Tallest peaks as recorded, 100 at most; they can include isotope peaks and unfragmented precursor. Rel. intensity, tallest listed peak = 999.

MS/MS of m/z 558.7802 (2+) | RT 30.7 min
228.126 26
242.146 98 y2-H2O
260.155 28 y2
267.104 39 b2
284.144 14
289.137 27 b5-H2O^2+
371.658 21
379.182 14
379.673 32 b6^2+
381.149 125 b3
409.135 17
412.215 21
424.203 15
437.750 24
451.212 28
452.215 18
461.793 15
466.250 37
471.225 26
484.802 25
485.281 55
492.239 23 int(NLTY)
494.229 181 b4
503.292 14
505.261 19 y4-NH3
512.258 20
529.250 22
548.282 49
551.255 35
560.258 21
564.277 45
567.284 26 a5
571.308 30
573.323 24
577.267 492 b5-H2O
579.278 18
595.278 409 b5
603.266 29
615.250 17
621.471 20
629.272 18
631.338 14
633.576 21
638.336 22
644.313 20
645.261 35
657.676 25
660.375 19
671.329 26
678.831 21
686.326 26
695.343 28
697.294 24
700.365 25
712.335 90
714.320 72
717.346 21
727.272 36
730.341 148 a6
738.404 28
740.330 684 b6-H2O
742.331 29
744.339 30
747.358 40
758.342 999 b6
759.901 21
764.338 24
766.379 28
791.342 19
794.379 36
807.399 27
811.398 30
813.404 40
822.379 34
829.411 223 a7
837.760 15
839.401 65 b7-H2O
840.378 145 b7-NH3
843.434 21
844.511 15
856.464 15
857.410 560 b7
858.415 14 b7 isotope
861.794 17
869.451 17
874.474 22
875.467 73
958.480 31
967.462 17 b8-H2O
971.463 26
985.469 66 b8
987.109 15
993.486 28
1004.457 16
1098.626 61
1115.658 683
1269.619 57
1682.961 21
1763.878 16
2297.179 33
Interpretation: HENLTYVQL (99%)
Monoisotopic mass: 1115.5611 Da; Precursor error: -13.7 ppm; Share of listed intensity explained: 61%; Bond coverage: 7 of 8; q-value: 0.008; Source protein: Epiplakin (EPPK1, P58107); Protein's organism: Homo sapiens; Neutral mass: 1115.546 Da; Order not fixed by the main ion series: H1-E2

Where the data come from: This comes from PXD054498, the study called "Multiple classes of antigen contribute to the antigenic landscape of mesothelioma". Sample: Homo sapiens. Recorded for this sample: material: pleural effusion cells; clinical group: epithelioid malignant pleural mesothelioma; extract: HLA class I peptides (W6/32 immunoprecipitation). Keep in mind that nobody digested this sample with a protease before measuring it. Mass spectrometer: Bruker Daltonics timsTOF series.